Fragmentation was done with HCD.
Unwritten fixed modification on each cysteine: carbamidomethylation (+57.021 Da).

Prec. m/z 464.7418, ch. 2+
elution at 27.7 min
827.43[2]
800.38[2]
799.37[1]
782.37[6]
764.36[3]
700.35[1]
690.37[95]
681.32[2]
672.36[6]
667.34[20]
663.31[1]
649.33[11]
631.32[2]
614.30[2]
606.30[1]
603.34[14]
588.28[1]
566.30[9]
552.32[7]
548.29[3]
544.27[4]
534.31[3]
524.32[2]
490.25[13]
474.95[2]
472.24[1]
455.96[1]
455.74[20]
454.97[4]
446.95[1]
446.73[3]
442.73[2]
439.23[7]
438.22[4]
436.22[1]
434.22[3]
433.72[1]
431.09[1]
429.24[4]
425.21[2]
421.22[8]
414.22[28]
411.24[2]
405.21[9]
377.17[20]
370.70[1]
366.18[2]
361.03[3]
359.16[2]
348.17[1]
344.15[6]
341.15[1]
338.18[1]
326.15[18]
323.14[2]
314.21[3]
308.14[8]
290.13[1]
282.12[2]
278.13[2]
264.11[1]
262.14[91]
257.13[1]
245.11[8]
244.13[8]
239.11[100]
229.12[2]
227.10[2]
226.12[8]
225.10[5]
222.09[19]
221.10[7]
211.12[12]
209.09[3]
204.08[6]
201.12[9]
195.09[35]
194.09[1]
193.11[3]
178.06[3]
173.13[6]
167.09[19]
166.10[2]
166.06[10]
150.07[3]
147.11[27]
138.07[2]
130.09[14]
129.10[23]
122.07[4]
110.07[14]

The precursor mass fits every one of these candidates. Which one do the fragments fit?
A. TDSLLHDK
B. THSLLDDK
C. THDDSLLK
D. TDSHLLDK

Option B, THSLLDDK. Matched b and y ions per candidate: 6 for A, 14 for B, 6 for C and 6 for D.

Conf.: 99%
Fragment matches: 110.07 is imm(H); 129.10 is y1-H2O; 130.09 is y1-NH3; 147.11 is y1; 173.13 is internal SL-CO; 201.12 is internal SL; 211.12 is a2; 221.10 is b2-H2O; 225.10 is internal HS; 229.12 is internal LD; 239.11 is b2; 244.13 is y2-H2O; 245.11 is y2-NH3; 262.14 is y2; 308.14 is b3-H2O; 314.21 is internal SLL; 326.15 is b3; 338.18 is internal HSL; 344.15 is internal LDD; 359.16 is y3-H2O; 377.17 is y3; 405.21 is y7-H2O++; 411.24 is a4; 414.22 is y7++; 421.22 is b4-H2O; 429.24 is internal SLLD; 439.23 is b4; 455.74 is precursor-H2O++; 472.24 is y4-H2O; 490.25 is y4; 524.32 is a5; 534.31 is b5-H2O; 552.32 is b5; 603.34 is y5; 649.33 is b6-H2O; 667.34 is b6; 672.36 is y6-H2O; 690.37 is y6; 764.36 is b7-H2O; 782.37 is b7; 827.43 is y7